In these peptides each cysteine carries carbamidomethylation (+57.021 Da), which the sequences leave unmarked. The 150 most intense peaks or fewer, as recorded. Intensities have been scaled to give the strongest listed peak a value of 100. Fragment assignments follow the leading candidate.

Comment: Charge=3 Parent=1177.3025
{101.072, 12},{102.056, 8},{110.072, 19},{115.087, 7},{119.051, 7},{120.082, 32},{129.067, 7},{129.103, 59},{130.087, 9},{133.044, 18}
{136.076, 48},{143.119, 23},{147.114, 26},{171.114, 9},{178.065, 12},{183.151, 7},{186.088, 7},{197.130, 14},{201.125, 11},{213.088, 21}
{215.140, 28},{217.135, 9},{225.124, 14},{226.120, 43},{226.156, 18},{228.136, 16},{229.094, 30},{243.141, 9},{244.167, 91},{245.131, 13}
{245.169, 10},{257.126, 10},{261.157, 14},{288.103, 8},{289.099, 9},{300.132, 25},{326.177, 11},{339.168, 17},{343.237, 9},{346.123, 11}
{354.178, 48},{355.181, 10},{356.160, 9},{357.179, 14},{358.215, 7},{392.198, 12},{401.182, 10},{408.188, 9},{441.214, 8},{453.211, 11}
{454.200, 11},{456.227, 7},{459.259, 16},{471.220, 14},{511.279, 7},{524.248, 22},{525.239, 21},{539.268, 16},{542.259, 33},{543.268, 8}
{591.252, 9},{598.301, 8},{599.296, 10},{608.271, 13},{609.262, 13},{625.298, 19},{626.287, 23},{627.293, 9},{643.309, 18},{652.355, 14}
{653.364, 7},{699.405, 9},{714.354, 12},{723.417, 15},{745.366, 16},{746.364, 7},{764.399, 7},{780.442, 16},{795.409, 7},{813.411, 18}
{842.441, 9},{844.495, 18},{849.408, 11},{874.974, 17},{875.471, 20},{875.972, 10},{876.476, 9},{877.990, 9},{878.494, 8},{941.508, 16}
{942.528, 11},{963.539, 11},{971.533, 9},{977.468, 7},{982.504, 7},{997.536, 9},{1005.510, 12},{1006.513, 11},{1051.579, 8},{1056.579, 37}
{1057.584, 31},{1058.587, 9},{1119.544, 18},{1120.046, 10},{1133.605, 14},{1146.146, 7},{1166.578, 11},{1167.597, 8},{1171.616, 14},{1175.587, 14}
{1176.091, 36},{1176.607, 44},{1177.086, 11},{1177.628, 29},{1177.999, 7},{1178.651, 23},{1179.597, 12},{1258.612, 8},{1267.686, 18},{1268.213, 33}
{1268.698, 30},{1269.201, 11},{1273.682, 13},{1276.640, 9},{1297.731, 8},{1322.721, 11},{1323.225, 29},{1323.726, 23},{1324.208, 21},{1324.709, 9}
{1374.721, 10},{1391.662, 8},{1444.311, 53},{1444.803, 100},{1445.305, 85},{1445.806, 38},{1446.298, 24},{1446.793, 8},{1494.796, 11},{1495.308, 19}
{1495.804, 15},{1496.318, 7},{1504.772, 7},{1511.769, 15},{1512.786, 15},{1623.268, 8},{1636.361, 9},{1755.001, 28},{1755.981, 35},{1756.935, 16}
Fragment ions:
immonium Q	101.07
a1+	102.06
immonium F	120.08
y1-H2O+	129.10
y1-NH3+	130.09
y1+	147.11
a2+	215.14
b2-H2O+	225.12
y2-H2O+	226.16
y2+	244.17
y2+ iso1	245.17
int. NNA	300.13
b3-H2O+	339.17
y3+	343.24
int. PQQ	354.18
int. PQQ iso1	355.18
b3+	357.18
int. PFL	358.22
int. PFF	392.20
int. NNAT	401.18
b4-H2O+	453.21
b4-NH3+	454.20
b4+	471.22
b5-H2O+	524.25
b5-NH3+	525.24
int. PFFF	539.27
b5+	542.26
int. PQQPF	598.30
b6-H2O+	625.30
b6-NH3+	626.29
b6-NH3+ iso1	627.29
b6+	643.31
int. PFFFL	652.36
int. PFFFL iso1	653.36
int. PQQPFF	745.37
int. PQQPFF iso1	746.36
y8+	844.50
y17++	877.99
y17++ iso1	878.49
y9-H2O+	941.51
y10+	1056.58
y10+ iso1	1057.58
y10+ iso2	1058.59
prec-NH3+++	1171.62
y24-H2O++	1322.72
y24-NH3++	1323.23
y24-NH3++ iso1	1323.73
y26++	1444.31
y26++ iso1	1444.80
y26++ iso2	1445.31
y26++ iso3	1445.81
y17+	1755.00
Likeliest peptide: ELNNATPQQPFFFLKPSSSVLKPDSGPFLVPK (90%)
Modifications: none
Formula: C166H253N39O46
Calculated mass: 3528.8657 Da
Protein match: oxaloacetate tautomerase (CAALFM_C114320CA, A0A1D8PFV6)
Taxon: Candida albicans
Neutral mass: 3528.886 Da
Stretches of unproven order: E1-N3, P7-K15, P16-K22, P23-D24, S25-L29

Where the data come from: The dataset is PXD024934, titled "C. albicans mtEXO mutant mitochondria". The specimen is from Candida albicans. The sample: material: isolated mitochondria; extract: FASP trypsin digest. Protein cleavage by trypsin. Acquisition: HCD on LTQ Orbitrap Elite.